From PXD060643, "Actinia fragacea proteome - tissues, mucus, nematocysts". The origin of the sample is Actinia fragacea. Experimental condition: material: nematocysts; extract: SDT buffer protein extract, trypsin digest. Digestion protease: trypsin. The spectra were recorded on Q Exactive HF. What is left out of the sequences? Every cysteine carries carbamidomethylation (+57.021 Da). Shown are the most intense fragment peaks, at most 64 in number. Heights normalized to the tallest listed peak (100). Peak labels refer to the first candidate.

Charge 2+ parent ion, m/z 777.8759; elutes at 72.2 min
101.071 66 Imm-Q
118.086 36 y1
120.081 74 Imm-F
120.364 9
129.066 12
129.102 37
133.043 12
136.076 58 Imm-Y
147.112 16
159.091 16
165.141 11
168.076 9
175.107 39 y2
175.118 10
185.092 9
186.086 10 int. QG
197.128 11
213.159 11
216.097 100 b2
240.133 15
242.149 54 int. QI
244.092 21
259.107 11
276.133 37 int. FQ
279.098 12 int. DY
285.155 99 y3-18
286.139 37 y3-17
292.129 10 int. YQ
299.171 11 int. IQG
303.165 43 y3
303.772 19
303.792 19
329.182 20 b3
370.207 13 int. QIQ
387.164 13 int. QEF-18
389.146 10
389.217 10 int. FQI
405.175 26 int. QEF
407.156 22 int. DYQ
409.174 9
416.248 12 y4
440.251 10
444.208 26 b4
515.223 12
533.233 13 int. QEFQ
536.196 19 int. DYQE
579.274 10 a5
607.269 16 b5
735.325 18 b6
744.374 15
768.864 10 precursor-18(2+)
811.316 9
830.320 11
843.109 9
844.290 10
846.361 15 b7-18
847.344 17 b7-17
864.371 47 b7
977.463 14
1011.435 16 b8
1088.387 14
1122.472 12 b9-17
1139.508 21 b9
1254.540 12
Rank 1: TNIDYQEFQIQGV - 99%
Elemental formula: C69H103N17O24
Calculated monoisotopic mass: 1553.7362 Da
Explained intensity: 73%
Bonds covered: 11 of 12
Source protein: 15-hydroxyprostaglandin dehydrogenase [NAD(+)] (LOC116289825, A0A6P8HAI3)
Residues the ladder does not order: T1-N2